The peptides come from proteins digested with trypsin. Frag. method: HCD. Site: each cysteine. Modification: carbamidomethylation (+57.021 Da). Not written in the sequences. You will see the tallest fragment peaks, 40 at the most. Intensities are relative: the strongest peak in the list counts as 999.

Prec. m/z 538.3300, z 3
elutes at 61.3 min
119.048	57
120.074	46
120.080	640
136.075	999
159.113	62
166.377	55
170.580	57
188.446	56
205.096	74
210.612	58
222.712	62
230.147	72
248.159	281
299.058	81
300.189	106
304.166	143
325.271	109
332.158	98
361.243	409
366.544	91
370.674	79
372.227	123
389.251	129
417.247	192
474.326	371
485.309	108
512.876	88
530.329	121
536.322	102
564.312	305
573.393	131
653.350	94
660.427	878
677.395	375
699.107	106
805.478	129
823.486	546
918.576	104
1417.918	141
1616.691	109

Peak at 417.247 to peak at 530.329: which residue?
With a residue mass of 113.084, leucine or isoleucine (L/I) matches the gap of 113.082.

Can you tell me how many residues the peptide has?
14 residues long.

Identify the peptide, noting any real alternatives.
FGVLLFLYSVLLTK
How sure: 0.90

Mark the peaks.
| m/z | ion |
|---|---|
| 120.080 | immonium F |
| 136.075 | immonium Y |
| 205.096 | b2 |
| 230.147 | y2-18 |
| 248.159 | y2 |
| 300.189 | internal SVL |
| 304.166 | b3 |
| 361.243 | y3 |
| 389.251 | a4 |
| 417.247 | b4 |
| 474.326 | y4 |
| 530.329 | b5 |
| 573.393 | y5 |
| 660.427 | y6 |
| 677.395 | b6 |
| 805.478 | y7-18 |
| 823.486 | y7 |

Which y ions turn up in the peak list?
y2, y3, y4, y5, y6 and y7.

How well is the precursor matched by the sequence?
The theoretical m/z is 538.3286, which gives an error of +2.6 ppm.